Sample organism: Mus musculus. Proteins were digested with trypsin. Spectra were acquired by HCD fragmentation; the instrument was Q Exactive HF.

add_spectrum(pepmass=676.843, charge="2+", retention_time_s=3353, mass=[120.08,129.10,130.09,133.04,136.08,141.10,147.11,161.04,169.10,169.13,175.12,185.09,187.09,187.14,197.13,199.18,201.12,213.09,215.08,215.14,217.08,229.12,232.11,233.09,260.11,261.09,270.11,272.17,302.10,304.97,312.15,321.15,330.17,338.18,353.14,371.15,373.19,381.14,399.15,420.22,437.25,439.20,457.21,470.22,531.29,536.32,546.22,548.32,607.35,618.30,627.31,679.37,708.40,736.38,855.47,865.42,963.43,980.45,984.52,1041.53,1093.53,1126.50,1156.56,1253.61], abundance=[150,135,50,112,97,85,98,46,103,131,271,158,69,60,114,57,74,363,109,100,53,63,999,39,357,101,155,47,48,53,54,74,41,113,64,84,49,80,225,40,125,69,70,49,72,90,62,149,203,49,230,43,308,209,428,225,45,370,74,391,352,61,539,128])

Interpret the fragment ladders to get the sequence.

The precursor ion at m/z 676.843 carries charge 2+, so its neutral mass is 1351.671 Da.

y ions in order from the C-terminus, measured from water plus a proton (19.018):
y1 175.12: +156.10 = R
y2 338.18: +163.06 = Y
y3 437.25: +99.07 = V
y4 536.32: +99.07 = V
y5 607.35: +71.03 = A
y6 708.40: +101.05 = T
y7 855.47: +147.07 = F
y8 984.52: +129.05 = E
y9 1041.53: +57.01 = G
y10 1156.56: +115.03 = D
y11 1253.61: +97.05 = P
The last y ion falls 99.07 short of MH+, which corresponds to V

The b ladder begins at 1.007 (a proton) and is read from the N-terminus:
b2 197.13: +196.12 = a gap (could be P + V, in either order)
b3 312.15: +115.02 = D

The peptide assignment is VPDGEFTAVVYR, for which the calculated mass is 1351.677 Da.

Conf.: 99%
Peak assignments:
y1+: 175.12
y2+: 338.18
y3+: 437.25
y4+: 536.32
y5+: 607.35
y6+: 708.40
y7+: 855.47
y8+: 984.52
y9+: 1041.53
y10+: 1156.56
y11+: 1253.61
y11++: 627.31
b2+: 197.13
b3+: 312.15
y2-NH3+: 321.15
y3-NH3+: 420.22
y11-H2O++: 618.30
a2+: 169.13
PDG internal: 270.11
DGE internal: 302.10
PDGE internal: 399.15
PDGEF internal: 546.22
imm(F): 120.08
imm(Y): 136.08